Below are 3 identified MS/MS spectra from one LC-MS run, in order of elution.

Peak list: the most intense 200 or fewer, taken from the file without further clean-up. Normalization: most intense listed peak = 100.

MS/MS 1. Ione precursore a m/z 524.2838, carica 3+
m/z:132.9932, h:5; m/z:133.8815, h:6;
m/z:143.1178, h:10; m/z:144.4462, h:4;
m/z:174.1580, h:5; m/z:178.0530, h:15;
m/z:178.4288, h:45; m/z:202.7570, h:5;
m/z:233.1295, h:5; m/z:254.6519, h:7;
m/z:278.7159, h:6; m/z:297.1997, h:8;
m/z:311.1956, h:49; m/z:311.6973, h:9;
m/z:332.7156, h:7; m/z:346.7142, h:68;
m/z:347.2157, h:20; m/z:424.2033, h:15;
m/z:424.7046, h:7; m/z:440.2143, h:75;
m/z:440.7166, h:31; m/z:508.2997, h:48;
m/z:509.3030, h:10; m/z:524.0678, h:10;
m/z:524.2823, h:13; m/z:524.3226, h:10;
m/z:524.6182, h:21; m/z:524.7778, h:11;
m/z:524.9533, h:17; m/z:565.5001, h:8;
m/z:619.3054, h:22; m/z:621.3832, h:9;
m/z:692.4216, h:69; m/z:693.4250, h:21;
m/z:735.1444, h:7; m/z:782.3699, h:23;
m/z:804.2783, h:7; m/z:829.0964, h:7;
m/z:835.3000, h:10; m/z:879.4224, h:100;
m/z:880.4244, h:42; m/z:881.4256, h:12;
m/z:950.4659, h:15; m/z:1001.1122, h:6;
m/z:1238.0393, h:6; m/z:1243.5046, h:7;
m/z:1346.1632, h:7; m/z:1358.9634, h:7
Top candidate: LRTHLAPYSDELR
Probability: 90%
Close rivals: -
Elemental formula: C69H111N21O21
Bond coverage: 5 of 12
Protein match: Apolipoprotein A-I (APOA1, P02647)
Peak labels: 619.3054 y5+, 782.3699 y6+, 879.4224 y7+, 440.2143 y7++, 950.4659 y8+, 508.2997 b4+, 254.6519 b4++, 621.3832 b5+, 311.1956 b5++, 692.4216 b6+, 346.7142 b6++, 524.2823 precursor+++, 311.6973 b5++ iso1, 347.2157 b6++ iso1, 440.7166 y7++ iso1, 509.3030 b4+ iso1, 524.6182 precursor+++ iso1, 524.9533 precursor+++ iso2, 693.4250 b6+ iso1, 880.4244 y7+ iso1, 881.4256 y7+ iso2

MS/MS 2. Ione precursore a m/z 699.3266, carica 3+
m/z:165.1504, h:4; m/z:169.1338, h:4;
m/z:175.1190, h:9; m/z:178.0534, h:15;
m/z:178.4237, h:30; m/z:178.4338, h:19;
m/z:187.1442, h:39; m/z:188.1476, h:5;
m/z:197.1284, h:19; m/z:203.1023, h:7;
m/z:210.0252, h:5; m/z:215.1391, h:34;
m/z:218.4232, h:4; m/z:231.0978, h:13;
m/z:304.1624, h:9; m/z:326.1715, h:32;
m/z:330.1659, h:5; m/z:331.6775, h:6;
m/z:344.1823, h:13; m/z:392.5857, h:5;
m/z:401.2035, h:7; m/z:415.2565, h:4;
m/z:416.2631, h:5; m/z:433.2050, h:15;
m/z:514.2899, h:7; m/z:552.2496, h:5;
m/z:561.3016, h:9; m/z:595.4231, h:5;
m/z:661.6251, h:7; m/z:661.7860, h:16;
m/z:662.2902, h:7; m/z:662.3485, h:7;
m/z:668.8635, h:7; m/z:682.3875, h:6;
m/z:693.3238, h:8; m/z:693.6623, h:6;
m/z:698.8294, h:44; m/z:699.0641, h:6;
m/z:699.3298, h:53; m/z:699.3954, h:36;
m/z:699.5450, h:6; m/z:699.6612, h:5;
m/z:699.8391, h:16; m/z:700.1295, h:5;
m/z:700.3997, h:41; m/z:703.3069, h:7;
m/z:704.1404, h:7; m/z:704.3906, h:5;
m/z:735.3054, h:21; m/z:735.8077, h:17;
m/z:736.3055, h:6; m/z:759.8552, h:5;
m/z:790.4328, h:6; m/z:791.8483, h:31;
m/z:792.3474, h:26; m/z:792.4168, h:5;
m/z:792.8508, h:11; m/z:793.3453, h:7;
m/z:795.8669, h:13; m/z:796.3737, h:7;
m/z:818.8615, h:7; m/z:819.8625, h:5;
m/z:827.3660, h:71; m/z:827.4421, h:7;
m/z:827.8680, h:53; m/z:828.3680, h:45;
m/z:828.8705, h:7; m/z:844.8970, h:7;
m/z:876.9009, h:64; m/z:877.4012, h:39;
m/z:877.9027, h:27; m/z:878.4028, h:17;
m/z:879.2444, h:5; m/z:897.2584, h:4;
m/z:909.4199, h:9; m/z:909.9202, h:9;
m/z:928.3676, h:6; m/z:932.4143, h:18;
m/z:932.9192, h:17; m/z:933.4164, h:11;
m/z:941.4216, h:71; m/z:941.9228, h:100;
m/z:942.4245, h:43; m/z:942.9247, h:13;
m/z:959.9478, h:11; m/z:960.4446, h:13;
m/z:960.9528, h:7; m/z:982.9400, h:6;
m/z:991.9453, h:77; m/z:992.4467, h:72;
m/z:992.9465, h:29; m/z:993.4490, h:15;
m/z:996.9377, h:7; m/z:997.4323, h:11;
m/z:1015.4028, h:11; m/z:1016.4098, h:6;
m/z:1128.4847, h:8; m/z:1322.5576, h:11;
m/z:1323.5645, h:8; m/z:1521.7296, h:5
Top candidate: ITEVALM(ox)GHLSC(triox)DTKEER
Probability: 90%
Close rivals: -
Elemental formula: C84H142N24O34S2
Bond coverage: 15 of 17
Protein match: Apolipoprotein B-100 (APOB, P04114)
Peak labels: 175.1190 y1+, 304.1624 y2+, 433.2050 y3+, 561.3016 y4+, 662.3485 y5+, 331.6775 y5++, 928.3676 y7+, 1015.4028 y8+, 1128.4847 y9+, 1322.5576 y11+, 661.7860 y11++, 735.3054 y12++, 791.8483 y13++, 827.3660 y14++, 876.9009 y15++, 941.4216 y16++, 991.9453 y17++, 215.1391 b2+, 344.1823 b3+, 514.2899 b5+, 703.3069 y12-CH4SO++, 844.8970 y15-CH4SO++, 909.4199 y16-CH4SO++, 932.4143 y16-H2O++, 959.9478 y17-CH4SO++, 982.9400 y17-H2O++, 197.1284 b2-H2O+, 326.1715 b3-H2O+, 187.1442 a2+, 693.3238 precursor-H2O+++, 699.3298 precursor+++, 203.1023 internal TE-CO, 231.0978 internal TE, 330.1659 internal TEV, 401.2035 internal TEVA, 188.1476 a2+ iso1, 662.2902 y11++ iso1, 693.6623 precursor-H2O+++ iso1, 699.6612 precursor+++ iso1, 735.8077 y12++ iso1, 736.3055 y12++ iso2, 792.3474 y13++ iso1, 792.8508 y13++ iso2, 793.3453 y13++ iso3, 827.8680 y14++ iso1, 828.3680 y14++ iso2, 828.8705 y14++ iso3, 877.4012 y15++ iso1, 877.9027 y15++ iso2, 878.4028 y15++ iso3, 909.9202 y16-CH4SO++ iso1, 932.9192 y16-H2O++ iso1, 933.4164 y16-H2O++ iso2, 941.9228 y16++ iso1, 942.4245 y16++ iso2, 942.9247 y16++ iso3, 960.4446 y17-CH4SO++ iso1, 960.9528 y17-CH4SO++ iso2, 992.4467 y17++ iso1, 992.9465 y17++ iso2, 993.4490 y17++ iso3, 1016.4098 y8+ iso1, 1323.5645 y11+ iso1

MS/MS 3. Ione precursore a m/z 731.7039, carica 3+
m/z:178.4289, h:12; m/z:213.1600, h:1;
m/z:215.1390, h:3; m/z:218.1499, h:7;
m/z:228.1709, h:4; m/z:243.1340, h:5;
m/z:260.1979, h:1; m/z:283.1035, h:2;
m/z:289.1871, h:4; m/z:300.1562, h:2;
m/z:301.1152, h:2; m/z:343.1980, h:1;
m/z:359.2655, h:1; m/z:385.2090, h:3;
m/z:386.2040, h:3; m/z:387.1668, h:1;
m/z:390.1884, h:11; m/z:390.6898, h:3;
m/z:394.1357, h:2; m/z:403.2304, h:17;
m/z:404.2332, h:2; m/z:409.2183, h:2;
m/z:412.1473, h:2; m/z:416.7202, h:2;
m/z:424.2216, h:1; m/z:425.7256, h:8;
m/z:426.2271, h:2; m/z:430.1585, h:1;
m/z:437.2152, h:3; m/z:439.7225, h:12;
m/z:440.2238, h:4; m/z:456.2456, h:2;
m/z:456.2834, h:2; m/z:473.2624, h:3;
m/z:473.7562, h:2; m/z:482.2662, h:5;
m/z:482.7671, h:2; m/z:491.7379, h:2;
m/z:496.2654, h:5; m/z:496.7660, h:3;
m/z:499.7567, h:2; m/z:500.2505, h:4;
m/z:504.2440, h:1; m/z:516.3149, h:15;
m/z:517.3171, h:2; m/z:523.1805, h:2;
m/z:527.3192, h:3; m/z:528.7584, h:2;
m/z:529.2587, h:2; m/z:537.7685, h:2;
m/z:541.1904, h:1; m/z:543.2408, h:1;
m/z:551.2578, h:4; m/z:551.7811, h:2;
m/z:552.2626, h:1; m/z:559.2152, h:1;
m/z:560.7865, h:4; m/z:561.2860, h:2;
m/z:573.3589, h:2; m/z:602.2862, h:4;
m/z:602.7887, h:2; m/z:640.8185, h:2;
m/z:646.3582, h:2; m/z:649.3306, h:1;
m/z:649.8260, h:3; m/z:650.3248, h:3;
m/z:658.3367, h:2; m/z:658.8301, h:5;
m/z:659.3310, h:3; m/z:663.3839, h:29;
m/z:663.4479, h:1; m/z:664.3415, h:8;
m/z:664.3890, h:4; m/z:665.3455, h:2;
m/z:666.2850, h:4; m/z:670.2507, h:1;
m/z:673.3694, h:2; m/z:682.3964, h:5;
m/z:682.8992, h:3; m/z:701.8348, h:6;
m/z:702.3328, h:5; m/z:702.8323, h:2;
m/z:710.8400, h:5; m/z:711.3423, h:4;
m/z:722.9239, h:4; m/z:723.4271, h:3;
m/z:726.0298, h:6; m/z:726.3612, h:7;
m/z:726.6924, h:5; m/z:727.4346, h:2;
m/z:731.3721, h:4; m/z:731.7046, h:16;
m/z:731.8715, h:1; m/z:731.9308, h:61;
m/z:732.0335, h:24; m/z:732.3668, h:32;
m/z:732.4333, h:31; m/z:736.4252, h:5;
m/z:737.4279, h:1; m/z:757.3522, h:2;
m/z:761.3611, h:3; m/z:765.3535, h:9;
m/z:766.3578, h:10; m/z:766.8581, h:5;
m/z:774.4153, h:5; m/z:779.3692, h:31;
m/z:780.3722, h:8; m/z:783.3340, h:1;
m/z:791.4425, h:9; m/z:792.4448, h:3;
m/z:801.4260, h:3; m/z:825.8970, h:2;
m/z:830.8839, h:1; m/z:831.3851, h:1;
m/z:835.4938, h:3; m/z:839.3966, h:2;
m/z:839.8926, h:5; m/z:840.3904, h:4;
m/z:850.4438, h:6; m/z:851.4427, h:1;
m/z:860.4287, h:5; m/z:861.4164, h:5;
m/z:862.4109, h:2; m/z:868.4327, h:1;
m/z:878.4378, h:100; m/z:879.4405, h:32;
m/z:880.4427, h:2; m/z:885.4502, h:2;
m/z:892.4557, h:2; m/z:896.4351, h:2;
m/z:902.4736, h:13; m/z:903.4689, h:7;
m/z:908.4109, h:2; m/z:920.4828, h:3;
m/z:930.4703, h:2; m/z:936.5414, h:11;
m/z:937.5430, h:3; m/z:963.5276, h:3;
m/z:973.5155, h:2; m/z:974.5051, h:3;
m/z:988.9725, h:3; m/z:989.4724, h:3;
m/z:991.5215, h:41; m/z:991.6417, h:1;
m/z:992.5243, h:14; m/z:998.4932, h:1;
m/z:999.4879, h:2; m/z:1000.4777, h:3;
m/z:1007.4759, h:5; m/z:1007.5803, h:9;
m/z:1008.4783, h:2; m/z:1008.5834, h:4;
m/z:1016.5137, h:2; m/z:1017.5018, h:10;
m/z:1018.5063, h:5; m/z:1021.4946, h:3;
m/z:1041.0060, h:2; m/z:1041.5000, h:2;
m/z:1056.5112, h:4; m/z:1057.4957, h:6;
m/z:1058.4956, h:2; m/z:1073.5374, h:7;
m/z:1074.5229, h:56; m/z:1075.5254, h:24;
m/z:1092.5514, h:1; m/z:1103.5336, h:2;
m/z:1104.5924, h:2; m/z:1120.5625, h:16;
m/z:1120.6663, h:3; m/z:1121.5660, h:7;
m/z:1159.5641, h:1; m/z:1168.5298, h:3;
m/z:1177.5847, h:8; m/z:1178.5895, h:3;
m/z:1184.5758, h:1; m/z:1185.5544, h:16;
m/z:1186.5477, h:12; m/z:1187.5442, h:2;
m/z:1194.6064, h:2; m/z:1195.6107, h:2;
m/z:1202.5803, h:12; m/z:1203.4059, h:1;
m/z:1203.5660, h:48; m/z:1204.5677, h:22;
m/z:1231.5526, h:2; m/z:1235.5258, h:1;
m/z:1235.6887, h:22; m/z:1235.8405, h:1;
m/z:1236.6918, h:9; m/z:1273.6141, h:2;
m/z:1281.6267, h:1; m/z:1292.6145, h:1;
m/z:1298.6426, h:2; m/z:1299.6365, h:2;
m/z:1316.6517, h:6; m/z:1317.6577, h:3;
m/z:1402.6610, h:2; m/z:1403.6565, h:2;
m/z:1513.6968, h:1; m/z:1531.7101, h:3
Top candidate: LGEHNIDVLEGNE(-h2o)QFINAAK
Probability: 85%
Close rivals: -
Elemental formula: C96H149N27O32
Bond coverage: 16 of 19
Protein match: Trypsin (P00761)
Peak labels: 218.1499 y2+, 289.1871 y3+, 403.2304 y4+, 516.3149 y5+, 663.3839 y6+, 791.4425 y7+, 902.4736 y8+, 1016.5137 y9+, 1073.5374 y10+, 1202.5803 y11+, 658.3367 y12++, 300.1562 b3+, 437.2152 b4+, 551.2578 b5+, 664.3415 b6+, 779.3692 b7+, 390.1884 b7++, 878.4378 b8+, 439.7225 b8++, 991.5215 b9+, 496.2654 b9++, 1120.5625 b10+, 560.7865 b10++, 1177.5847 b11+, 1402.6610 b13+, 701.8348 b13++, 839.3966 b15++, 386.2040 y4-NH3+, 646.3582 y6-NH3+, 774.4153 y7-NH3+, 885.4502 y8-NH3+, 999.4879 y9-NH3+, 499.7567 y9-H2O++, 500.2505 y9-NH3++, 1056.5112 y10-NH3+, 528.7584 y10-NH3++, 1184.5758 y11-H2O+, 1185.5544 y11-NH3+, 1298.6426 y12-NH3+, 649.3306 y12-H2O++, 649.8260 y12-NH3++, 761.3611 b7-H2O+, 860.4287 b8-H2O+, 861.4164 b8-NH3+, 973.5155 b9-H2O+, 1103.5336 b10-NH3+, 551.7811 b10-H2O++, 1273.6141 b12-H2O+, 1513.6968 b14-NH3+, 757.3522 b14-NH3++, 830.8839 b15-NH3++, 409.2183 a4+, 850.4438 a8+, 963.5276 a9+, 726.0298 precursor-NH3+++, 731.7046 precursor+++, 213.1600 internal VL, 215.1390 internal LE-CO, 243.1340 internal LE, 283.1035 internal GNE(-h2o), 301.1152 internal EGN, 387.1668 internal E(-h2o)QF, 412.1473 internal EGNE(-h2o), 390.6898 b7++ iso1, 404.2332 y4+ iso1, 440.2238 b8++ iso1, 496.7660 b9++ iso1, 517.3171 y5+ iso1, 529.2587 y10-NH3++ iso1, 552.2626 b5+ iso1, 561.2860 b10++ iso1, 650.3248 y12-NH3++ iso1, 664.3890 y6+ iso1, 665.3455 b6+ iso1, 702.3328 b13++ iso1, 702.8323 b13++ iso2, 726.3612 precursor-NH3+++ iso1, 726.6924 precursor-NH3+++ iso2, 732.0335 precursor+++ iso1, 732.3668 precursor+++ iso2, 780.3722 b7+ iso1, 792.4448 y7+ iso1, 831.3851 b15-NH3++ iso1, 851.4427 a8+ iso1, 879.4405 b8+ iso1, 880.4427 b8+ iso2, 903.4689 y8+ iso1, 992.5243 b9+ iso1, 1121.5660 b10+ iso1, 1178.5895 b11+ iso1, 1186.5477 y11-NH3+ iso1, 1187.5442 y11-NH3+ iso2, 1299.6365 y12-NH3+ iso1, 1403.6565 b13+ iso1

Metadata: The sample analysed here came from Homo sapiens. Sample details: material: synovial fluid, immunoprecipitated; clinical group: rheumatoid arthritis. The digesting enzyme was trypsin. Acquisition: HCD on Orbitrap Fusion Lumos.